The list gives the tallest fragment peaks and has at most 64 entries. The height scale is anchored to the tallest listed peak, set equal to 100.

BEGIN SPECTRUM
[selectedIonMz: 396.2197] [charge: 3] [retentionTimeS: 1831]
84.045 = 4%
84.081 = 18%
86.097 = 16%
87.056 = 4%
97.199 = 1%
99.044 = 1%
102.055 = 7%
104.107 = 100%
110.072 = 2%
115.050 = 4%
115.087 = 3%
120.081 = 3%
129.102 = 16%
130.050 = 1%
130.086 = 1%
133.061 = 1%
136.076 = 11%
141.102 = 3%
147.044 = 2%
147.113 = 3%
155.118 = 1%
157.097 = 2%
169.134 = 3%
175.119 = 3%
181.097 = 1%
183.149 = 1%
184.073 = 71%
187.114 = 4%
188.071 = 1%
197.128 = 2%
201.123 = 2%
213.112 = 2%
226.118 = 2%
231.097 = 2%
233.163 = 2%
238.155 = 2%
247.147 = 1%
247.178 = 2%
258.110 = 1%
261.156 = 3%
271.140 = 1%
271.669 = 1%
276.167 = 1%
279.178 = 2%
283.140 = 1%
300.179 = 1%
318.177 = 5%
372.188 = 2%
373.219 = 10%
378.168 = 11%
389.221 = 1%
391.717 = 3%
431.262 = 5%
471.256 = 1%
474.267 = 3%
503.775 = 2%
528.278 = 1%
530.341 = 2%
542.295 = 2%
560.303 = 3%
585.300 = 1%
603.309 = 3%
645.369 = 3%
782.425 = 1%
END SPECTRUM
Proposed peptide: GVK[+114.0429]EVELGNK
Match confidence: 98%
Lower-ranked matches: none
Modifications: a diglycine remnant of ubiquitin on K3
Elemental formula: C50H87N15O18
Calculated monoisotopic mass: 1185.6354 Da
Precursor error: +1.6 ppm
Bonds covered: 7 of 9
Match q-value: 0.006
From protein: Small ribosomal subunit protein eS7 (rps-7, Q23312)
Residues: 47-56
Organism: Caenorhabditis elegans
Observed mass: 1185.637 Da
Residues whose order the peaks leave open: G1-V2, K3-E4
Interpreted peaks: 84.081: Imm-K-NH3 | 129.102: a2+ | 86.097: Imm-L/I | 102.055: Imm-E | 318.177: y3+ | 431.262: y4+ | 84.045: Imm-E-H2O | 87.056: Imm-N | 560.303: y5+ | 147.113: y1+ | 261.156: y2+ | 157.097: b2+ | 542.295: y5-H2O+ | 130.086: y1-NH3+ | 528.278: b4+

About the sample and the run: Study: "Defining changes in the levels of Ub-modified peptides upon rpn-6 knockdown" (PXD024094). The sample was sourced from Caenorhabditis elegans. Worms lysed in urea, trypsin digested, diGly (K-ε-GG) antibody enrichment of Ub-peptides, C18 StageTip cleanup, label-free LC-MS/MS on Q Exactive Plus. Proteins were digested with trypsin. Fragmentation | HCD.